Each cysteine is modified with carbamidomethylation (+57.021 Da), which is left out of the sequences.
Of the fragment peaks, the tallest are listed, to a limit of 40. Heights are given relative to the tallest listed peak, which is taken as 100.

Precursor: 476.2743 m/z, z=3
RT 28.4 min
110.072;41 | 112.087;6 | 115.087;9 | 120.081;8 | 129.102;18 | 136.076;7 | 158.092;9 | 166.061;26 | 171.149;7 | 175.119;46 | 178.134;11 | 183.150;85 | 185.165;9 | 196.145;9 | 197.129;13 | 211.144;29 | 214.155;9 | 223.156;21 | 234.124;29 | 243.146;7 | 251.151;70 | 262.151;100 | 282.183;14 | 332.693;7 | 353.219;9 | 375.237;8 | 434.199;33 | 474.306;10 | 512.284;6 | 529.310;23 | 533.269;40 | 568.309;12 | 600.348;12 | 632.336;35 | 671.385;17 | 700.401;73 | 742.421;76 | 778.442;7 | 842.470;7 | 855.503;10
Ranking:
- QINKTPIVVGDSR [confident, 99%]
Mods: none | Chemical formula: C61H107N19O20 | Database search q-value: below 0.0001 | Neutral mass: 1425.801 Da | Order taken from the database: Q1-T5, P6-I7, G10-D11
Annotation: 112.087 Imm-R-NH3; 158.092 y1-NH3; 175.119 y1; 214.155 a2; 262.151 y2; 332.693 b6-H2O++; 434.199 y4; 533.269 y5; 568.309 b5-NH3; 632.336 y6; 778.442 b7-NH3; 842.470 y8

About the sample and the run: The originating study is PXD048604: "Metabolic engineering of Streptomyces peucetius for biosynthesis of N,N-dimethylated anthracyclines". The sample was prepared from Streptomyces peucetius subsp. caesius. Protease for the digest: trypsin. Note that the data were acquired on Q Exactive HF with HCD fragmentation.